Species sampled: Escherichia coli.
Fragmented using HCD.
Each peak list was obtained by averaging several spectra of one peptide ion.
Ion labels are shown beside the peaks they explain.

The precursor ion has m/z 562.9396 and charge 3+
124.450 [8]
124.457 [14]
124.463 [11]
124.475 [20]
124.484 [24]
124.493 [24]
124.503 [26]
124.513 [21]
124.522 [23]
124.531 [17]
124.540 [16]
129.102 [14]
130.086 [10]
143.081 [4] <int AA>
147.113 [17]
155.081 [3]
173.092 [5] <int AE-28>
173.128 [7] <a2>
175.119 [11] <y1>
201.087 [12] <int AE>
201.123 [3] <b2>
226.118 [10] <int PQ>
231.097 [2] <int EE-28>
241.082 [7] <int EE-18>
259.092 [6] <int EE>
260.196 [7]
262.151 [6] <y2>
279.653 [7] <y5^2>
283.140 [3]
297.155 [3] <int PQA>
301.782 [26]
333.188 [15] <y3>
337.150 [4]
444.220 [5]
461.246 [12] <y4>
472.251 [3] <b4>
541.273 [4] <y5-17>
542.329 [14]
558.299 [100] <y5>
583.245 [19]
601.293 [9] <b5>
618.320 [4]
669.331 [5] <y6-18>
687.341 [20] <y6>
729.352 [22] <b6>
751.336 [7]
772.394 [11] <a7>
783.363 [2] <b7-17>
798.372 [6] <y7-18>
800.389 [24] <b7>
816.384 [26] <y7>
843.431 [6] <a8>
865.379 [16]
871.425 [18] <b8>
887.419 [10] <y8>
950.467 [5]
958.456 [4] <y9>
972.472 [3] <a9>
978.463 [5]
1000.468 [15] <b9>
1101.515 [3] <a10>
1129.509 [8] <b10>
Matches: {"SLRDEQAAEEPQASR": "99%"}
Modified residues: none; Explained intensity: 53%; Bonds covered: 12 of 14; Taxon: Escherichia coli; Residues the ladder does not order: S1-L2, R3-D4